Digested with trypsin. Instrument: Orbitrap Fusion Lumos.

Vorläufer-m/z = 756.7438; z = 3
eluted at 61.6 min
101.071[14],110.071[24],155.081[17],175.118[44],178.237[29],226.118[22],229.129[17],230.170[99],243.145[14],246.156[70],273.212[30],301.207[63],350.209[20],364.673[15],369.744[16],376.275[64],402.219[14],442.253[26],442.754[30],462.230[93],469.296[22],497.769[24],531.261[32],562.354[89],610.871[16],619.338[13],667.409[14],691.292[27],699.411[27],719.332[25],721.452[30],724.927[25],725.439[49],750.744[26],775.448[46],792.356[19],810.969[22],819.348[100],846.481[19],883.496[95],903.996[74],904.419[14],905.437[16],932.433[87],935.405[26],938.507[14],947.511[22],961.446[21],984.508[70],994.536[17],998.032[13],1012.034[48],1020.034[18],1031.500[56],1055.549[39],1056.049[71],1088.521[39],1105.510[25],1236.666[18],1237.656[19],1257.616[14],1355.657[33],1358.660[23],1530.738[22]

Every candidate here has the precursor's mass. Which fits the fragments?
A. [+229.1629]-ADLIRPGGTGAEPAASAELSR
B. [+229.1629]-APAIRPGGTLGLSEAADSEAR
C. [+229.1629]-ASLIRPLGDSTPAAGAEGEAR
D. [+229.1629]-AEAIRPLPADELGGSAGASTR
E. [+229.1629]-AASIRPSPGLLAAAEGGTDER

Result: B, [+229.1629]-APAIRPGGTLGLSEAADSEAR. How many b and y ions match? 4 for A, 19 for B, 6 for C, 3 for D and 4 for E.

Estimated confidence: 99%
Matched peaks: 175.118 -> y1 | 246.156 -> y2 | 462.230 -> y4 | 719.332 -> y7 | 935.405 -> y9 | 1105.510 -> y11 | 1530.738 -> y16 | 984.508 -> y20 2+ | 301.207 -> b1 | 469.296 -> b3 | 369.744 -> b5 2+ | 610.871 -> b11 2+ | 667.409 -> b12 2+ | 775.448 -> b14 2+ | 810.969 -> b15 2+ | 846.481 -> b16 2+ | 903.996 -> b17 2+ | 947.511 -> b18 2+ | 1012.034 -> b19 2+ | 229.129 -> y2-NH3 | 1358.660 -> y14-H2O | 721.452 -> b5-NH3 | 938.507 -> b18-H2O 2+ | 273.212 -> a1 | 750.744 -> precursor-H2O 3+ | 230.170 -> intact tag
Further peaks fit a co-eluting peptide: [+229.1629]-GDEC[+57.0215]QLVGPAQPSHWK[+229.1629] (3+, m/z 756.39): 376.275 -> y1 | 402.219 -> b2 | 531.261 -> b3 | 562.354 -> y2 | 691.292 -> b4 | 699.411 -> y3 | 819.348 -> b5 | 883.496 -> y5 | 932.433 -> b6 | 1031.500 -> b7 | 1088.521 -> b8 | 1236.666 -> y9